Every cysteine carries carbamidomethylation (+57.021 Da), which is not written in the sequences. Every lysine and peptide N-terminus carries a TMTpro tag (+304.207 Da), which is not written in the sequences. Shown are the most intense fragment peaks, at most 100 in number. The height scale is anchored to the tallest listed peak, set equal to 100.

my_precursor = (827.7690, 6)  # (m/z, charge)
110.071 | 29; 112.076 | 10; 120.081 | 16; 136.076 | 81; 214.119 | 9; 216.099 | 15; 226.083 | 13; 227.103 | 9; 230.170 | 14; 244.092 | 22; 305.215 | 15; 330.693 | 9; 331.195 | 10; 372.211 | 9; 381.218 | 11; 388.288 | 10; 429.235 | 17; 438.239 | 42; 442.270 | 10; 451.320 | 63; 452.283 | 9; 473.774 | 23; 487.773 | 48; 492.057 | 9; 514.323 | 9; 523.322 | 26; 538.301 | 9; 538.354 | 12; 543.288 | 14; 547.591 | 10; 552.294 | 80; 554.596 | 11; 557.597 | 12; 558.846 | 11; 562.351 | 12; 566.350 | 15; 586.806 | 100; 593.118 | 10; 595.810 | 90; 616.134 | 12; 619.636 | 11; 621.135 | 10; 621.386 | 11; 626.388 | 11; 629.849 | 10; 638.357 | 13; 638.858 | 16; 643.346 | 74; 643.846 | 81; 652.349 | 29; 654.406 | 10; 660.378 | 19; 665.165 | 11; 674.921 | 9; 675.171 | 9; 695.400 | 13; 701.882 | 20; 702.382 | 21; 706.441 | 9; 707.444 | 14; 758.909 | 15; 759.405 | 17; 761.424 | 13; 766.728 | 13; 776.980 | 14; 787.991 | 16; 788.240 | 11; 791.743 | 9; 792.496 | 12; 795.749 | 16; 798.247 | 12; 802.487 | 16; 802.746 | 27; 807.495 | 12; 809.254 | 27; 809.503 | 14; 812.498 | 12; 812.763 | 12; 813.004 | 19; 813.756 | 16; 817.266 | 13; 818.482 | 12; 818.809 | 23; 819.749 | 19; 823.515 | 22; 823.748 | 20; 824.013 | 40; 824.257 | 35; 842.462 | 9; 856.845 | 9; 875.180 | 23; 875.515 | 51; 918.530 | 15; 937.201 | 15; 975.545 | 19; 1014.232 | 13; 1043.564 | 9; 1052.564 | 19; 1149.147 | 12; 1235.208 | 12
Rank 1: FAHTNVESLVNEYDDNGEGIILFRPSHLTNKFEDK (0.99)
Chemical formula: C204[13C]21H345N51[15N]6O68
Calculated mass: 4960.5817 Da
Error: -2.3 ppm
Matched intensity: 57%
Bonds covered: 17 of 34
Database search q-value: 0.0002
Order taken from the database: E12-N16, G17-E18, G19-I20, I21-K31, F32-E33
Annotation: {"110.071": "imm(H)", "120.081": "imm(F)", "136.076": "imm(Y)", "214.119": "int NV", "216.099": "int TN", "226.083": "int NE-H2O", "244.092": "int NE", "305.215": "whole tag", "330.693": "b3++", "372.211": "b4-H2O++", "381.218": "b4++", "429.235": "b5-H2O++", "438.239": "b5++", "451.320": "y1", "452.283": "b1", "487.773": "b6++", "523.322": "b2", "543.288": "b7-H2O++", "552.294": "b7++", "566.350": "y2", "586.806": "b8-H2O++", "595.810": "b8++", "643.346": "b9-H2O++", "643.846": "b9-NH3++", "652.349": "b9++", "660.378": "b3", "701.882": "b10++", "702.382": "b10++ isotope", "758.909": "b11++", "759.405": "b11++ isotope", "761.424": "b4", "818.482": "y15+++", "818.809": "y15+++ isotope", "842.462": "y4", "875.180": "y17+++", "875.515": "y17+++ isotope", "937.201": "y19+++"}

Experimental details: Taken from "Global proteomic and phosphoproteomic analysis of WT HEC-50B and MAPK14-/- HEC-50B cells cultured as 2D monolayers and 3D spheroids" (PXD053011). Origin (species): Homo sapiens. Sample details: strain: HEC-50B; material: cells; time: 12 days culture; extract: phosphopeptides (Fe-NTA enrichment); mixed conditions: wild type and MAPK14 knockout, 2D monolayer and 3D spheroid; fraction: 4. enzyme=trypsin. Spectra from Orbitrap Exploris 480, fragmentation method HCD.